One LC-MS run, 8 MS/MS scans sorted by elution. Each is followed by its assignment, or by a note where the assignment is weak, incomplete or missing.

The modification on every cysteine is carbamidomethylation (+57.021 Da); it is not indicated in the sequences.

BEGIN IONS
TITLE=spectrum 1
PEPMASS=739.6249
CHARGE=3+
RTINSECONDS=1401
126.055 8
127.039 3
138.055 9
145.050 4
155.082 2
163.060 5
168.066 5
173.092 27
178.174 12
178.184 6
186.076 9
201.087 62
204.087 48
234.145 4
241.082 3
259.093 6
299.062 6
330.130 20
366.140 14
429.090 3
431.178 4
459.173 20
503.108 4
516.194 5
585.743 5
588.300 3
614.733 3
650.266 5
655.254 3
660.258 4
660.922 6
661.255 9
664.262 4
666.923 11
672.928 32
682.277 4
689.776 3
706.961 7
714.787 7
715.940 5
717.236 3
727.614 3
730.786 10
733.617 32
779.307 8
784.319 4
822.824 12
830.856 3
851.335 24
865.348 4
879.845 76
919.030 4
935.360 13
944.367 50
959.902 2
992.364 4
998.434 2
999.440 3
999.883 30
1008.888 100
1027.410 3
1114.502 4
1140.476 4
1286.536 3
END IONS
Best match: AEEEGGSEEEGSDRS[+79.9663]PQESK 80%; alternatively AEEEGGSEEEGS[+79.9663]DRSPQESK 15%
Precursor neutral mass: 2215.853 Da
Marked peaks for the leading candidate: 1008.888 -> y18++; 879.845 -> y16++; 201.087 -> b2+; 944.367 -> y17++; 672.928 -> y18+++; 733.617 -> precursor-H2O+++; 999.883 -> y18-H2O++; 173.092 -> a2+; 851.335 -> y15++; 330.130 -> b3+; 459.173 -> b4+; 935.360 -> y17-H2O++; 822.824 -> y14++; 779.307 -> y13++; 706.961 -> precursor-H3PO4+++; 714.787 -> y12++; 259.093 -> internal EE; 715.940 -> y19+++; 650.266 -> y11++; 585.743 -> y10++; 516.194 -> b5+; 992.364 -> b18++; 234.145 -> y2+; 431.178 -> a4+; 830.856 -> y16-H3PO4++; 588.300 -> y5+; 241.082 -> internal EE-H2O; 959.902 -> y18-H3PO4++

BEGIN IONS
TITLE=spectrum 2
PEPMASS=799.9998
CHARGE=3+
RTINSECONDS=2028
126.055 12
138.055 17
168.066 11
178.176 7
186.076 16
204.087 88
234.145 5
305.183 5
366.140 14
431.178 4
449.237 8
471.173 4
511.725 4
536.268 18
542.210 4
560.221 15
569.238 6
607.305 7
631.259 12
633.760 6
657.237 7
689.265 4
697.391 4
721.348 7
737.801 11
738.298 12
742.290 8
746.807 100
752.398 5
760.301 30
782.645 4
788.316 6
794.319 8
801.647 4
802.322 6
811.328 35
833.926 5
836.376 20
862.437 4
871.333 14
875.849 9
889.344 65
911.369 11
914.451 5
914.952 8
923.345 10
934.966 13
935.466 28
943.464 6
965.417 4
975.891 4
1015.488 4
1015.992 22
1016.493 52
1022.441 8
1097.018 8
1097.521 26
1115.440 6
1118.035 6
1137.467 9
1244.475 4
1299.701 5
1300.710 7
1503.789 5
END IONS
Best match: unknown
Precursor neutral mass: 2396.978 Da

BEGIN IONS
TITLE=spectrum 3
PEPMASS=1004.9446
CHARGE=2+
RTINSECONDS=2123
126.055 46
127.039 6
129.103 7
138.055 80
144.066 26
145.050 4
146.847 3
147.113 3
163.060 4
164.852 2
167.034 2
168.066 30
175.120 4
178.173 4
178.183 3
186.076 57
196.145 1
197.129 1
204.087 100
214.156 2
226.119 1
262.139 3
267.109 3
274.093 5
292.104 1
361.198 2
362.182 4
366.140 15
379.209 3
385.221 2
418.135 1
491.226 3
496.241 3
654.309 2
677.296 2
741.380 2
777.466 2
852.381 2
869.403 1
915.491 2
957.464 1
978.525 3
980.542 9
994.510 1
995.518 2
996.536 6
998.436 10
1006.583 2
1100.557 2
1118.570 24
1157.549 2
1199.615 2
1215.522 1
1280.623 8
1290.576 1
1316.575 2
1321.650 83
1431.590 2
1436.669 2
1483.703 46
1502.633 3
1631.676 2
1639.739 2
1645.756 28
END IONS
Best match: QIHEADTTEDQSGTSFDK 90%
Modified residues: none
Formula: C82H125N23O36
Precursor error: +4.4 ppm
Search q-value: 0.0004
Precursor neutral mass: 2007.875 Da
Marked peaks: 129.103 -> y1-H2O+; 362.182 -> b3-NH3+; 496.241 -> y4+; 147.113 -> y1+; 262.139 -> y2+; 491.226 -> b4-NH3+; 379.209 -> b3+; 654.309 -> y6+; 852.381 -> y8-NH3+; 361.198 -> b3-H2O+; 214.156 -> a2+; 677.296 -> b6-NH3+; 869.403 -> y8+

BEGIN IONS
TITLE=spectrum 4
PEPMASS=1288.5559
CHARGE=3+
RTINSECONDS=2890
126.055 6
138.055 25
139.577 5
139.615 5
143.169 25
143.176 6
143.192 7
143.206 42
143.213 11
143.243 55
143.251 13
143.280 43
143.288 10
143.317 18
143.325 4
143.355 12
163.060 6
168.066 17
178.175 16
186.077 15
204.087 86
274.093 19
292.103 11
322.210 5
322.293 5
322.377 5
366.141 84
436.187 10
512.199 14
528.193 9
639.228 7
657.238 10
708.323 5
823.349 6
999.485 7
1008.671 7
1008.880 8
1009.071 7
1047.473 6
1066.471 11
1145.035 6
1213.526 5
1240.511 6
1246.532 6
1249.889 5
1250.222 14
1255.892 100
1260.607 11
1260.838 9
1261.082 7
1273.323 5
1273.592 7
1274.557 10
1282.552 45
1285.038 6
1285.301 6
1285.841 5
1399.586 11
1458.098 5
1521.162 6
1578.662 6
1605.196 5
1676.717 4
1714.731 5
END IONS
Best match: T[+79.9663]QSIYDDKNHRESNSNQCVYAAHN[+0.9840]SVVIDECK via the M+1 peak 10%; alternatively T[+79.9663]QSIYDDKNHRESN[+0.9840]SNQCVYAAHNSVVIDECK via the M+1 peak 10%; alternatively T[+79.9663]QSIYDDKNHRESNSN[+0.9840]QCVYAAHNSVVIDECK via the M+1 peak 10%; alternatively T[+79.9663]QSIYDDKN[+0.9840]HRESNSNQCVYAAHNSVVIDECK via the M+1 peak 10%; alternatively none of these 60%
Precursor neutral mass: 3862.646 Da (M+1 peak)
Marked peaks for the leading candidate: 1282.552 -> precursor-NH3+++; 436.187 -> y3+; 1047.473 -> b9-H3PO4+

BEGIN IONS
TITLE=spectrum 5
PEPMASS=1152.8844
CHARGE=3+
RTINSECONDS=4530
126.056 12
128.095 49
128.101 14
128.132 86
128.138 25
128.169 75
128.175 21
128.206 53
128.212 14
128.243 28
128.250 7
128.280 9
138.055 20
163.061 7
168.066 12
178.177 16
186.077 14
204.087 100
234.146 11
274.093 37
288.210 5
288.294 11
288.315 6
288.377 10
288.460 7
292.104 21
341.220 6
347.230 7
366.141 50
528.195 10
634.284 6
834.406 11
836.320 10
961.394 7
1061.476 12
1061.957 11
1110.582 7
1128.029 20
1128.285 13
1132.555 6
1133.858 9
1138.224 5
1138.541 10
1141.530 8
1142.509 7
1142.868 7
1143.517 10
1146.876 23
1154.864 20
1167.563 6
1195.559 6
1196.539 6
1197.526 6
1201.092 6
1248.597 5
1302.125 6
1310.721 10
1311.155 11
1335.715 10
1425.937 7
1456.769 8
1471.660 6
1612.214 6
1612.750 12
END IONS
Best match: KESESCDCLQGFQ[+0.9840]LTHSLGGGTGSGMGTLLISK 30%; alternatively KESESCDCLQ[+0.9840]GFQLTHSLGGGTGSGMGTLLISK 5%; alternatively none of these 65%
Precursor neutral mass: 3455.631 Da
Marked peaks for the leading candidate: 1146.876 -> precursor-H2O+++; 1061.476 -> b18++; 234.146 -> y2+; 1311.155 -> y26++; 1335.715 -> y15+; 836.320 -> b7+; 347.230 -> y3+; 1110.582 -> y23++; 961.394 -> b16++; 1197.526 -> b22++; 1612.214 -> b31++

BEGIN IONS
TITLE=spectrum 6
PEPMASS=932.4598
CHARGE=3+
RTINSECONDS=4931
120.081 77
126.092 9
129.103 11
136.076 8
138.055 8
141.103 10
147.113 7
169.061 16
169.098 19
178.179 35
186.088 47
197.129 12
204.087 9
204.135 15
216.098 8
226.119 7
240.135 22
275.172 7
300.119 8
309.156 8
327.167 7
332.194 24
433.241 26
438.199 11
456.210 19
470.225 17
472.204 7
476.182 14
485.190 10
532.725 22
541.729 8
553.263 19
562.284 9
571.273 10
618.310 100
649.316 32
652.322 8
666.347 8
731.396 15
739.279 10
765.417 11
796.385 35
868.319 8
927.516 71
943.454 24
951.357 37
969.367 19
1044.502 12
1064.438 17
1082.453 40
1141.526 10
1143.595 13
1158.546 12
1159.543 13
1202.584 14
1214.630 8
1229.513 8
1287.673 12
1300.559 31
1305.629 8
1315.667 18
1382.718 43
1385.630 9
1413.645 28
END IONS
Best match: RGSGS[+79.9663]VDETLFALPAASEPVIPSSAEK 55%; alternatively RGS[+79.9663]GSVDETLFALPAASEPVIPSSAEK 40%
Precursor neutral mass: 2794.358 Da
Marked peaks for the leading candidate: 618.310 -> y6+; 120.081 -> immonium F; 927.516 -> y9+; 1382.718 -> y14+; 1082.453 -> b10+; 951.357 -> b9-H2O+; 1300.559 -> b12+; 1413.645 -> b13+; 240.135 -> internal PAA; 532.725 -> b10-H2O++; 969.367 -> b9+; 456.210 -> internal PAASE; 169.098 -> internal PA; 553.263 -> internal PAASEP; 1315.667 -> b13-H3PO4+; 1064.438 -> b10-H2O+; 731.396 -> y7+; 1202.584 -> b12-H3PO4+; 476.182 -> b9-H2O++; 1143.595 -> y11+; 197.129 -> internal PV; 129.103 -> y1-H2O+; 141.103 -> internal PA-CO; 485.190 -> b9++; 739.279 -> b7+; 1214.630 -> y12+; 1229.513 -> b11+; 541.729 -> b10++; 868.319 -> b8+; 472.204 -> internal PSSAE; 147.113 -> y1+; 327.167 -> internal PAAS

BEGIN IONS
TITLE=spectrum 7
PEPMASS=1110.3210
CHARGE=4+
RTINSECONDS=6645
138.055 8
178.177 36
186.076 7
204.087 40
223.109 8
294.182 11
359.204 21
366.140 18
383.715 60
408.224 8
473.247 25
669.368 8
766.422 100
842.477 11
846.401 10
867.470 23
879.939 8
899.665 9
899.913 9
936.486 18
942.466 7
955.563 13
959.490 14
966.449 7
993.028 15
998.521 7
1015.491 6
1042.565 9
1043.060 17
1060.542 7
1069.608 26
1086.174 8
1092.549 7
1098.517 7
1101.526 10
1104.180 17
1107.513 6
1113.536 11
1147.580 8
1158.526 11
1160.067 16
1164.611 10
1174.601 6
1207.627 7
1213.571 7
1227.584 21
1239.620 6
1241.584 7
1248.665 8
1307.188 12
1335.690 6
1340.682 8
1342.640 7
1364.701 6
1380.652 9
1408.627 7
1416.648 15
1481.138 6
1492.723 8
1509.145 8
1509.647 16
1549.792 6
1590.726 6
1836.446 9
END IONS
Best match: THLYTLILNPDNSFEILVDQSVVNSGNLLNDMTPPVNPSR via the M+1 peak 65%; alternatively THLYTLILNPDNSFEILVDQSVVN[+0.9840]SGNLLNDMTPPVNPSR 10%; alternatively THLYTLILNPDNSFEILVDQ[+0.9840]SVVNSGNLLNDMTPPVNPSR 10%; alternatively THLYTLILNPDNSFEILVDQSVVNSGN[+0.9840]LLNDMTPPVNPSR 5%
Precursor neutral mass: 4437.255 Da (M+1 peak)
Marked peaks for the leading candidate: 766.422 -> y7+; 383.715 -> y7++; 1069.608 -> b9+; 473.247 -> y4+; 867.470 -> y8+; 1227.584 -> y11+; 359.204 -> y3+; 936.486 -> b16++; 1043.060 -> b18++ iso1; 993.028 -> b17++; 955.563 -> b8+; 842.477 -> b7+; 1113.536 -> y10+; 294.182 -> internal PPV; 1042.565 -> b18++; 1836.446 -> b33++; 879.939 -> b15++; 1340.682 -> y12+; 408.224 -> internal PPVN; 669.368 -> y6+; 1207.627 -> b21++; 998.521 -> y9+; 1549.792 -> y14-H2O+

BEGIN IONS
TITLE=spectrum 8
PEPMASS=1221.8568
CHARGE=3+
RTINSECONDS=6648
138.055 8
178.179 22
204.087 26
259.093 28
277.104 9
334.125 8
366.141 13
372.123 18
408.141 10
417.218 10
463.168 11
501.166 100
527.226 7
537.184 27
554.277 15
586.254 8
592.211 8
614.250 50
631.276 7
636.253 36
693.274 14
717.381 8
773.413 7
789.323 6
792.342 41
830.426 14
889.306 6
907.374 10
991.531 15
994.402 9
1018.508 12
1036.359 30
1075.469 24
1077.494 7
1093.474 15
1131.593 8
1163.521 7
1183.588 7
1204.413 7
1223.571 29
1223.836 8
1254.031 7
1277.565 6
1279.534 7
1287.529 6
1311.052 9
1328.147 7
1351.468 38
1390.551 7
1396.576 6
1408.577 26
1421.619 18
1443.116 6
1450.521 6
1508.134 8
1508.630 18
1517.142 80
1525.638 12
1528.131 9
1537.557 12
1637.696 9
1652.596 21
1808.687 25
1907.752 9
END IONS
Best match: CVEELPEWNFDGSSTFQSEGSNSDMYLHPVAM 90%
Modified residues: only the fixed ones
Formula: C158H227N39O56S3
Precursor error: +5.7 ppm
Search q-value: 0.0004
Precursor neutral mass: 3662.549 Da
Marked peaks: 1517.142 -> y27++; 1508.630 -> y27-NH3++; 1421.619 -> y13+; 554.277 -> y5+; 830.426 -> y7+; 417.218 -> y4+; 1311.052 -> y24++; 1637.696 -> y15+; 1508.134 -> y27-H2O++; 631.276 -> b5+; 1163.521 -> y10+; 527.226 -> internal PEWN; 1254.031 -> y23++; 1287.529 -> b10-NH3+; 1277.565 -> y11+; 789.323 -> internal PEWNFD

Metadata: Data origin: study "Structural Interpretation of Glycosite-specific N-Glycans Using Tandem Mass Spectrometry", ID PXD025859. Recorded for this sample: organism: Mus musculus; material: brain; treatment: untreated; extract: MAX glycopeptide enrichment. The protease here was trypsin. The measurements used Orbitrap Fusion Lumos as the mass spectrometer and HCD for fragmentation.